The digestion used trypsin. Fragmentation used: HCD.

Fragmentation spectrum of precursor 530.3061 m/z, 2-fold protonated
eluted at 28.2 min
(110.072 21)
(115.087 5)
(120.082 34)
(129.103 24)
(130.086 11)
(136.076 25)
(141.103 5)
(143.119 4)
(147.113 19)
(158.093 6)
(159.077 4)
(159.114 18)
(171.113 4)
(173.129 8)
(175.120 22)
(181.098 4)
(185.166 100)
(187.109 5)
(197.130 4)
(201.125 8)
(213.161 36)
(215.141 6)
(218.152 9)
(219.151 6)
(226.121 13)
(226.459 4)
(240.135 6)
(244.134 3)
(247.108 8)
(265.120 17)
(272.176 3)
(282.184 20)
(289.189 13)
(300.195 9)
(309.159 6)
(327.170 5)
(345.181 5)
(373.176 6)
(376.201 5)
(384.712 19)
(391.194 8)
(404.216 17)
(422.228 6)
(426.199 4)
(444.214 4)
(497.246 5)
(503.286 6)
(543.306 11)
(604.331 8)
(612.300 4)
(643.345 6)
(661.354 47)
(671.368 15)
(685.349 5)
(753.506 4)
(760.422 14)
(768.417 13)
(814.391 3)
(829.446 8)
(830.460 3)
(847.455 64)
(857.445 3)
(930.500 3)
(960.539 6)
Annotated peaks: y1-H2O at 129.103 | y1-NH3 at 130.086 | y1 at 147.113 | int. GT at 159.077 | int. SV-CO at 159.114 | a2 at 185.166 | int. SV at 187.109 | y2-NH3 at 201.125 | b2 at 213.161 | y2 at 218.152 | b3-H2O at 282.184 | y3 at 289.189 | b3 at 300.195 | int. SVGT at 345.181 | int. GTVD at 373.176 | y4 at 404.216 | y5 at 503.286 | y6 at 604.331 | y7-H2O at 643.345 | y7 at 661.354 | y8 at 760.422 | y9-H2O at 829.446 | y9 at 847.455 | y10 at 960.539
Best match: VLSVGTVDAAK
How sure: moderate
Runners-up: VISVGTVDAAK - very weak
Leucine and isoleucine cannot be told apart here.
Neutral mass: 1058.598 Da